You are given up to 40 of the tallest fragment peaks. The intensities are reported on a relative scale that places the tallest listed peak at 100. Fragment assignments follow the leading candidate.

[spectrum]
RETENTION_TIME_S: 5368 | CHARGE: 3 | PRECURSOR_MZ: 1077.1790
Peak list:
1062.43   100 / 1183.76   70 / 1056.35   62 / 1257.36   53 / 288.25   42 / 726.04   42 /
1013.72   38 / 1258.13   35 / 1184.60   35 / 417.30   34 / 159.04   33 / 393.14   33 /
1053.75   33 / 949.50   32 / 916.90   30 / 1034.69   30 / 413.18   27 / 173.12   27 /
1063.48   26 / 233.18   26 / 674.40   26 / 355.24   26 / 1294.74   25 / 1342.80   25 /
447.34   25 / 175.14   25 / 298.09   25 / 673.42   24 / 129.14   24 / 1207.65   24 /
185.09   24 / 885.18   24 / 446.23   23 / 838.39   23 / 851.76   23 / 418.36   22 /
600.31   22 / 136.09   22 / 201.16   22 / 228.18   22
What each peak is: 136.09 Imm-Y, 159.04 Imm-W, 175.14 y_1, 288.25 y_2, 417.30 y_3, 446.23 b_4, 600.31 b_6-H2O, 726.04 y_12^2, 838.39 y_21^3, 1013.72 y_17^2, 1062.43 y_18^2, 1183.76 y_20^2, 1207.65 y_9, 1257.36 y_21^2
Plausible peptides: {"GPQYTAVFGWPEPYADGADKLDRYDEIR": "90%"}
Precursor mass error: -0.0 ppm
Bonds covered: 10 of 27
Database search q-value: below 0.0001
Measured neutral mass: 3228.515 Da

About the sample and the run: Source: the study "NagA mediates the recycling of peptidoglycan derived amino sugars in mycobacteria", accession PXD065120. Sample origin: Mycolicibacterium smegmatis. Proteins were subjected to digestion with trypsin. Which instrument? Orbitrap Fusion. Fragment m/z values are accurate only to about 0.5.